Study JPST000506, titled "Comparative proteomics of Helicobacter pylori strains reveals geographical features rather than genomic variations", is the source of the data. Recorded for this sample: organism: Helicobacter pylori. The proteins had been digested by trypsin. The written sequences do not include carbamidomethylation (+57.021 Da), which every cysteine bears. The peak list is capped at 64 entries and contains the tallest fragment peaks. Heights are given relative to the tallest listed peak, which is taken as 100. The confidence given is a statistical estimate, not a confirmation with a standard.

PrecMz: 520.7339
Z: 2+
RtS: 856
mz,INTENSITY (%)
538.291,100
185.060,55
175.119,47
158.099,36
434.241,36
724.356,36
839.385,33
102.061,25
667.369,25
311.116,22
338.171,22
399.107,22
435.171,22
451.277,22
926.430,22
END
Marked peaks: 175.119 -> y(1) +R, 538.291 -> y(4) +SLY, 724.356 -> y(6) +GE, 839.385 -> y(7) +D, 926.430 -> y(8) +S, 434.241 -> y(3)-NH3
Peptide matches:
- NSDGESLYR 99%
Modified residues: none | Elemental formula: C42H65N13O18 | Monoisotopic mass: 1039.4571 Da | Precursor mass error: -3.7 ppm | Bond coverage: 5 of 8 | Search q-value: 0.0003 | Order not fixed by the main ion series: G4-E5, S6-Y8